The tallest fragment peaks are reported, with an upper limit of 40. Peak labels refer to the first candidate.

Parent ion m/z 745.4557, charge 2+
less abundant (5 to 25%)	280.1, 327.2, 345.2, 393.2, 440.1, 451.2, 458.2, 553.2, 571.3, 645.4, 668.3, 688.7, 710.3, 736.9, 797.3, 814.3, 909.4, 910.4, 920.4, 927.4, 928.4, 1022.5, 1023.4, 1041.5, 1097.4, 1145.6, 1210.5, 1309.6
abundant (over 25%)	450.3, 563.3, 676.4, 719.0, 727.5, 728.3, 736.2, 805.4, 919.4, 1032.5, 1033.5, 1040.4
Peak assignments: 280.1: y2; 393.2: y3; 450.3: y4; 563.3: y5; 676.4: y6; 805.4: y7; 919.4: y8; 1032.5: y9; 1145.6: y10; 645.4: y12^2+; 688.7: y13^2+; 345.2: b4; 458.2: b5; 571.3: b6; 814.3: b8; 927.4: b9; 1040.4: b10; 1097.4: b11; 1210.5: b12; 1309.6: b13; 327.2: b4-H2O; 440.1: b5-H2O; 553.2: b6-H2O; 668.3: b7-NH3; 797.3: b8-NH3; 909.4: b9-H2O; 910.4: b9-NH3; 1022.5: b10-H2O; 736.2: parent-H2O^2+; 451.2: y4 isotope; 920.4: y8 isotope; 928.4: b9 isotope; 1033.5: y9 isotope; 1041.5: b10 isotope
Matches:
1. ISGSILNELIGLVR[Label:13C(6)]: 0.99
Molecular formula: C60[13C]6H118N18O20
Precursor error: -0.2 ppm
Matched intensity: 82%
Bonds covered: 12 of 13
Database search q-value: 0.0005
Protein match: Cullin-associated NEDD8-dissociated protein 1 (CAND1, Q86VP6)
Location: 730-743
Organism: Homo sapiens
Measured neutral mass: 1488.897 Da
Order not fixed by the main ion series: G3-S4

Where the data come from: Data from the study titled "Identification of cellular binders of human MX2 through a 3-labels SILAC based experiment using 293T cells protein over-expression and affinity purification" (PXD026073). The sample comes from Homo sapiens. The proteins underwent trypsin digestion. The peptides were measured on LTQ Orbitrap Velos. The fragment scans are low resolution (about ±0.5 m/z).